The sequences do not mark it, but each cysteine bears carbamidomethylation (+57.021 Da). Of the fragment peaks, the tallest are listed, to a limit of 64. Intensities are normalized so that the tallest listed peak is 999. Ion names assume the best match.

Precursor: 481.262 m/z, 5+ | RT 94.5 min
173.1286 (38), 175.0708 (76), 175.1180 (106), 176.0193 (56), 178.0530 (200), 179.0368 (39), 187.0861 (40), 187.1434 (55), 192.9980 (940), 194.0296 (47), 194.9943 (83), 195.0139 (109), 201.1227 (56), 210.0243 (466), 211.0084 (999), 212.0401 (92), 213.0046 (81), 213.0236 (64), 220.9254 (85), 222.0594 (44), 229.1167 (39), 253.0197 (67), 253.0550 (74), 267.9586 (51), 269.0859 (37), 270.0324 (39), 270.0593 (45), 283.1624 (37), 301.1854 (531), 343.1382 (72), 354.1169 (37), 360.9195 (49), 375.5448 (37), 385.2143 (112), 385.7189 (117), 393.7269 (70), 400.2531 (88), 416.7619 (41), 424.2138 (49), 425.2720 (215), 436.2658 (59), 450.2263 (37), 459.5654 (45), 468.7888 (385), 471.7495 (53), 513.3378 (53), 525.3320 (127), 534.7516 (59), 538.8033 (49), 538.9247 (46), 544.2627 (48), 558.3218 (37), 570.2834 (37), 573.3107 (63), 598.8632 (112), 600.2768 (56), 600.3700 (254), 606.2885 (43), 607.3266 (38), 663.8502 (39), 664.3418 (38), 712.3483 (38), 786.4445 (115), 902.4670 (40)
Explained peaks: 175.1180 = y1 +R, 425.2720 = y7++, 468.7888 = y8++ +S, 525.3320 = y9++ +L, 598.8632 = y10++ +F, 229.1167 = b2 +ID, 424.2138 = b7++, 416.7619 = y7-NH3++, 201.1227 = a2
Possible sequences:
1) IDQSKFQETEFLSPPRKVPR, probability 0.90
Modified residues: none | Monoisotopic mass: 2401.2754 Da | Bond coverage: 7 of 19 | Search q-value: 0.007 | Source protein: Lamina-associated polypeptide 2, isoform alpha (TMPO, P42166) | Position in protein: 412-431 | Observed mass: 2401.274 Da

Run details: Species listed for the study: Homo sapiens and Mus musculus. Proteolysis: trypsin. Analysis was carried out on Q Exactive.